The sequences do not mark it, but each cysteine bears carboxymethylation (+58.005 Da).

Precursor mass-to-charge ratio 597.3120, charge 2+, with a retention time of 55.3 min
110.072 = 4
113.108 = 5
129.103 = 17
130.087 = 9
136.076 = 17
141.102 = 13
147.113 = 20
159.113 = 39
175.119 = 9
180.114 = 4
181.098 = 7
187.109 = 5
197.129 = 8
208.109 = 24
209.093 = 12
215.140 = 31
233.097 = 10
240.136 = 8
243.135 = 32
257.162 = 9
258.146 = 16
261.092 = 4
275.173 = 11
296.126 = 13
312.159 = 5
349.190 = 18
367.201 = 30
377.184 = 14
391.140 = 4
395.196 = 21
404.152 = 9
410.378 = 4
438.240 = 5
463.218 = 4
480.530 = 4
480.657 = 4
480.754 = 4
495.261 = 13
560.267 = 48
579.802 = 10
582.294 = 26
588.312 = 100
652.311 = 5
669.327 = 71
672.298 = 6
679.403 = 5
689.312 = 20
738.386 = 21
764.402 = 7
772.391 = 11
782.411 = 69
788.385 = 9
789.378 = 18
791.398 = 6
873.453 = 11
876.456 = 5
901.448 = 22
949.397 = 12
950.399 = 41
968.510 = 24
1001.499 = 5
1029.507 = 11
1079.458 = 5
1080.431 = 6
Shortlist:
  QPSVLSSGYQK	0.99
Mods: none
Mass error: +0.5 ppm
Explained intensity: 56%
Cleavages seen: 8 of 10
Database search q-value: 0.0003
Source protein: Torsin-1A-interacting protein 1 (TOR1AIP1, Q5JTV8)
Location: 275-285
Organism: Homo sapiens
Peak assignments: y1-H2O 129.103, y1-NH3 130.087, immonium Y 136.076, y1 147.113, SV-CO internal 159.113, SV internal 187.109, b2-H2O 208.109, b2-NH3 209.093, y2-H2O 257.162, y2-NH3 258.146, y2 275.173, b3-NH3 296.126, b4-NH3 395.196, y3 438.240, y4 495.261, y5 582.294, precursor-H2O 2+ 588.312, y6-NH3 652.311, y6 669.327, b8-H2O 738.386, y7-H2O 764.402, y7 782.411, b9-H2O 901.448, y9 968.510, b10-H2O 1029.507

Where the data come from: The material is from Homo sapiens. Protease for the digest: trypsin. The experiment used Orbitrap Fusion as its mass spectrometer.